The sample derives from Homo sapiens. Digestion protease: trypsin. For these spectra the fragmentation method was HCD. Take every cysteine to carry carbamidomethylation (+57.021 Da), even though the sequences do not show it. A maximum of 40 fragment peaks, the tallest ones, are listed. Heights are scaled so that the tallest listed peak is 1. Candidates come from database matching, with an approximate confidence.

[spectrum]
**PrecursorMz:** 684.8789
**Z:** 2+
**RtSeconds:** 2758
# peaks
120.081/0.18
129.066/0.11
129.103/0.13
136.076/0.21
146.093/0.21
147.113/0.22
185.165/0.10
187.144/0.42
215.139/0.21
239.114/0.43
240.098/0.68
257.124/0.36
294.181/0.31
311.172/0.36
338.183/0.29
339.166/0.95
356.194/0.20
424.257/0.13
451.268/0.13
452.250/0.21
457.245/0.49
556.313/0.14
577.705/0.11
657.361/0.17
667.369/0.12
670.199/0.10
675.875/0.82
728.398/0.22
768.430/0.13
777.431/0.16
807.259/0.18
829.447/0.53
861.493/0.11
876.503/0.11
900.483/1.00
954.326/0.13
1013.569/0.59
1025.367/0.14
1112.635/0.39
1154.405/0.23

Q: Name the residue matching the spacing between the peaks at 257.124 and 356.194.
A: Between the peaks lies a gap of 99.070, matching valine (V), for which the residue mass is 99.068.

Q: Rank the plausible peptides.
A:
* QQVIATATVYFK [99%]

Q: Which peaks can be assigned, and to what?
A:
ion	m/z
y8	900.483
b3-NH3	339.166
prec-H2O^2+	675.875
b2-NH3	240.098
y9	1013.569
y7	829.447
y3	457.245
b2-H2O	239.114
y10	1112.635
b2	257.124
y2	294.181
b3-H2O	338.183
y6	728.398
y1	147.113
immonium Y	136.076
b4-NH3	452.250
b3	356.194
immonium F	120.081
y5	657.361
y4	556.313
y1-H2O	129.103
b4-H2O	451.268